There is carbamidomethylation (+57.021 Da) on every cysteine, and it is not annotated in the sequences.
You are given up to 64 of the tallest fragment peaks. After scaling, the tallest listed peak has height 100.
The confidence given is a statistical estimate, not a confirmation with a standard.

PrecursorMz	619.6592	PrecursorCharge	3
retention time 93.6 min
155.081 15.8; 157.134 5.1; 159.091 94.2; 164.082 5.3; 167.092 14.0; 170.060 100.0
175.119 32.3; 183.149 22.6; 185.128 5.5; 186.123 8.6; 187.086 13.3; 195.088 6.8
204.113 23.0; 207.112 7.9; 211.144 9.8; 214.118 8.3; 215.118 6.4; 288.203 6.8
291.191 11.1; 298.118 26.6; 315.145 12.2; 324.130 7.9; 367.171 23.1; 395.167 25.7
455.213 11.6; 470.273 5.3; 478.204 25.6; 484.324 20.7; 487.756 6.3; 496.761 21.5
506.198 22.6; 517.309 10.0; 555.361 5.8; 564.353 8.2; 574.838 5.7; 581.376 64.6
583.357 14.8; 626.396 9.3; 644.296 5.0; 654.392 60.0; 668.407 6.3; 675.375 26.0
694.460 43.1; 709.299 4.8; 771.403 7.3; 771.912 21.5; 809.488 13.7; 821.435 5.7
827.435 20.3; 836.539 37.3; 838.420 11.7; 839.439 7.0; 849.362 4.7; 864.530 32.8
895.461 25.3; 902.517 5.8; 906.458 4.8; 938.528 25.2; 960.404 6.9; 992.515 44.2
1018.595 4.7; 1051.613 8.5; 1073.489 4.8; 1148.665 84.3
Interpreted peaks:
159.091	imm W
167.092	GH-CO internal
175.119	y1+
183.149	PI-CO internal
195.088	GH internal
211.144	PI internal
288.203	y2+
291.191	y5++
298.118	b2-NH3+
315.145	b2+
324.130	EGH internal
395.167	b7-NH3++
455.213	PIED internal
484.324	y4+
517.309	y9-H2O++
564.353	y5-NH3+
574.838	y10++
581.376	y5+
694.460	y6+
709.299	b6+
771.912	y14++
809.488	y7+
827.435	y15-NH3++
938.528	y8+
1051.613	y9+
1148.665	y10+
Match: WQAEGHPIEDLPPVIR
Match confidence: near certain
Close rivals: n/a
Molecular formula: C85H129N23O24
Theoretical neutral mass: 1855.9581 Da
Precursor error: -1.2 ppm
Bond coverage: 10 of 15
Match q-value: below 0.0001
Protein match: 3-mercaptopyruvate sulfurtransferase (SPO3719, Q5LM45)
Neutral mass: 1855.956 Da
Order taken from the database: W1-Q2, A3-H6, P13-V14
Probably co-isolated: RAELLAPLPGYGTGATLR [z=3] - b4+ 470.273, b5+ 583.357, b6+ 654.392, y7+ 675.375, b8+ 864.530, y9+ 895.461, y10+ 992.515

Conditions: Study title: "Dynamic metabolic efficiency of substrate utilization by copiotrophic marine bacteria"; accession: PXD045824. Species in the dataset: Alteromonas macleodii and Ruegeria pomeroyi DSS-3. Sample conditions: strain: DSS-3; material: cells; medium: acetate. The peptides result from digestion with trypsin. Source instrument: Orbitrap Fusion.